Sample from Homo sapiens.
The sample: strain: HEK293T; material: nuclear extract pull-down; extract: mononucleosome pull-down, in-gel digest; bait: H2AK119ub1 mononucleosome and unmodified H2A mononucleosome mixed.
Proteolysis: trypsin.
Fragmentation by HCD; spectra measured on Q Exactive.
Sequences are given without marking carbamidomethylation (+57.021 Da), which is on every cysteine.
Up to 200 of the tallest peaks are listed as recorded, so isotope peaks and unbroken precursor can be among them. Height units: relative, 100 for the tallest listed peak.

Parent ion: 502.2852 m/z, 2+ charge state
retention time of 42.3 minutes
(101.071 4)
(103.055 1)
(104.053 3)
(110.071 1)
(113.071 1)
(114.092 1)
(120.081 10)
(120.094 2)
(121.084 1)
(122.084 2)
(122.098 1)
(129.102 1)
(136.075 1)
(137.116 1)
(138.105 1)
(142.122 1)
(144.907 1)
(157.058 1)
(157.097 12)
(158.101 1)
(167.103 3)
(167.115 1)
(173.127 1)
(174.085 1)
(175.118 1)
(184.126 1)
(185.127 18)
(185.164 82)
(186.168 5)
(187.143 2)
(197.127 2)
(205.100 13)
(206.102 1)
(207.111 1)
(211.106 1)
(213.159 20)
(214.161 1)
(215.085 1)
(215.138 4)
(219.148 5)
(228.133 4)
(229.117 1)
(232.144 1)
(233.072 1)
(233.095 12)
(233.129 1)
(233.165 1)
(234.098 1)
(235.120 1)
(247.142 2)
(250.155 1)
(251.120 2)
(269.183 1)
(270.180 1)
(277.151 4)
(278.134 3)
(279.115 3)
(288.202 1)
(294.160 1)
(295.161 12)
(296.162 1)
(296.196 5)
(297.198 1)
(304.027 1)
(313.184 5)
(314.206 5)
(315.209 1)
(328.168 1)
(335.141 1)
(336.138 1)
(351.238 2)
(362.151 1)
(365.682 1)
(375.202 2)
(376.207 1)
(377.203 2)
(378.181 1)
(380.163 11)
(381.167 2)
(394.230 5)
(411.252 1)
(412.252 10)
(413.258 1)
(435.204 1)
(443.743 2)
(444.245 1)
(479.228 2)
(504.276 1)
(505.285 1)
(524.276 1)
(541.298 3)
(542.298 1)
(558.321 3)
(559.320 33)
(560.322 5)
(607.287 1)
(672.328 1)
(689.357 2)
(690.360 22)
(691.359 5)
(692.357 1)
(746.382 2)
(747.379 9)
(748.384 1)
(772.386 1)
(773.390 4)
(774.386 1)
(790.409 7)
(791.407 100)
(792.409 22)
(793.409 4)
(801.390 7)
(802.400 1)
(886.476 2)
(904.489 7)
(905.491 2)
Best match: VITMFVQR[Label:13C(6)15N(4)]
Est. probability: 99%
Runners-up: none
Modified residues: a heavy SILAC label on R8; Formula: C39[13C]6H76N8[15N]4O11S; Calculated mass: 1002.5560 Da; Error: -0.1 ppm; Explained intensity: 80%; Bond coverage: 7 of 7; From protein: X-ray repair cross-complementing protein 5 (XRCC5, P13010); Protein positions: 37-44; Taxon: Homo sapiens; Stretches of unproven order: none
Fragment annotation: 101.071 Q immonium; 104.053 M immonium; 120.081 F immonium; 121.084 F immonium isotope; 167.115 y1-H2O; 185.127 y1; 185.164 a2; 186.168 a2 isotope; 187.143 internal-IT-CO; 197.127 internal-IT-H2O; 205.100 internal-TM-CO; 206.102 internal-TM-CO isotope; 213.159 b2; 214.161 b2 isotope; 215.085 internal-TM-H2O; 215.138 internal-IT; 219.148 internal-FV-CO; 228.133 internal-VQ; 233.095 internal-TM; 234.098 internal-TM isotope; 247.142 internal-FV; 251.120 internal-MF-CO; 279.115 internal-MF; 296.196 b3-H2O; 297.198 b3-H2O isotope; 313.184 y2; 314.206 b3; 315.209 b3 isotope; 362.151 internal-TMF-H2O; 375.202 internal-FVQ; 376.207 internal-FVQ isotope; 378.181 internal-MFV; 380.163 internal-TMF; 381.167 internal-TMF isotope; 412.252 y3; 413.258 y3 isotope; 443.743 y7-H2O++; 444.245 y7-H2O++ isotope; 479.228 internal-TMFV; 559.320 y4; 560.322 y4 isotope; 690.360 y5; 691.359 y5 isotope; 692.357 y5 2nd isotope; 773.390 y6-H2O; 791.407 y6; 792.409 y6 isotope; 793.409 y6 2nd isotope; 886.476 y7-H2O; 904.489 y7; 905.491 y7 isotope